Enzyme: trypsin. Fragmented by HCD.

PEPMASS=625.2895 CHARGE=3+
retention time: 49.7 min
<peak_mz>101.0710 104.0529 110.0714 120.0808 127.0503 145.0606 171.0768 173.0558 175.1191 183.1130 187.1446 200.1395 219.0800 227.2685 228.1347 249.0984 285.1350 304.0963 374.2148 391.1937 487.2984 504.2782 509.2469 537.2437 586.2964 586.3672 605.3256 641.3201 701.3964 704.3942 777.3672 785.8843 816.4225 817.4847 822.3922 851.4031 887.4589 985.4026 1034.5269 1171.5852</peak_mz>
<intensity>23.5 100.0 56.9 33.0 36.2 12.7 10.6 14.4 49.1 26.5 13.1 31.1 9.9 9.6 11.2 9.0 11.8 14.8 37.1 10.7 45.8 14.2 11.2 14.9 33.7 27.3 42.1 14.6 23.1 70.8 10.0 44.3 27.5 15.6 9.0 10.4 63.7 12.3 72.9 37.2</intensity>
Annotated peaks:
104.0529,M immonium
1034.5269,y9+
887.4589,y8+
110.0714,H immonium
175.1191,y1+
487.2984,y4+
785.8843,y14++
1171.5852,y10+
374.2148,y3+
586.2964,y10++
120.0808,F immonium
200.1395,int(VQ-CO)
816.4225,y7+
586.3672,y5+
101.0710,Q immonium
701.3964,y6+
304.0963,b3+
641.3201,y11-H2O++
173.0558,b2+
145.0606,a2+
285.1350,int(HF)
228.1347,int(VQ)
851.4031,y15++
777.3672,y14-NH3++
Likeliest peptide: GDMGDVQHFADDVIAQR
ID confidence: very high, 99%
Formula: C78H120N24O28S
Error: +2.2 ppm
Share of listed intensity explained: 72%
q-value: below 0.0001